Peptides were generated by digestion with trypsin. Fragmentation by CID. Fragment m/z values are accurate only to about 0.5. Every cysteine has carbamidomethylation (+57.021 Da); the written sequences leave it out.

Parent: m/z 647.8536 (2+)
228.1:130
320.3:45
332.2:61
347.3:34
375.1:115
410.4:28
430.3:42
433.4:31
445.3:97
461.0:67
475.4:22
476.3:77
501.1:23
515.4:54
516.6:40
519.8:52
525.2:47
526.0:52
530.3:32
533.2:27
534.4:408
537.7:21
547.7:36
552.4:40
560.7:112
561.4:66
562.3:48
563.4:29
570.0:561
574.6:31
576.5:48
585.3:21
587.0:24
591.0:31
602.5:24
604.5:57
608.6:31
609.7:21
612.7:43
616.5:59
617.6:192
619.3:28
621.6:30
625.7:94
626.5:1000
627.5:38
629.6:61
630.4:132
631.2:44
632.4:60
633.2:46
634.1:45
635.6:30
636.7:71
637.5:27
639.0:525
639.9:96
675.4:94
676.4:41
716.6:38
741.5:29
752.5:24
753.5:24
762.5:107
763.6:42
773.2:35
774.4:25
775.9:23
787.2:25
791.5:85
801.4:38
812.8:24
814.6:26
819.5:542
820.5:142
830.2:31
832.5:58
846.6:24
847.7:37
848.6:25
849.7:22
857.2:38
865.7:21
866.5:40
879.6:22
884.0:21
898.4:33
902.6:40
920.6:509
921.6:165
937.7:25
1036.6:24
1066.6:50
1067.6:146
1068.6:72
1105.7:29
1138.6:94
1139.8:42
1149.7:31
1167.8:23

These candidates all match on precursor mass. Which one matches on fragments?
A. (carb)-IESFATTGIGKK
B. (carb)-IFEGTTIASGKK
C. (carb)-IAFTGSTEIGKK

Best fit: C
Matched b and y ions stand at 8 for A, 6 for B and 17 for C.

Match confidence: very likely
Ion assignments: 228.1 b2+ | 332.2 y3+ | 347.3 a3+ | 375.1 b3+ | 445.3 y4+ | 476.3 b4+ | 533.2 b5+ | 534.4 y10++ | 560.7 y11-H2O++ | 570.0 y11++ | 639.0 precursor-H2O++ | 675.4 y6+ | 676.4 y6+ 13C | 762.5 y7+ | 763.6 y7+ 13C | 801.4 y8-H2O+ | 819.5 y8+ | 820.5 y8+ 13C | 832.5 b8-H2O+ | 902.6 y9-H2O+ | 920.6 y9+ | 921.6 y9+ 13C | 1067.6 y10+ | 1068.6 y10+ 13C | 1138.6 y11+ | 1139.8 y11+ 13C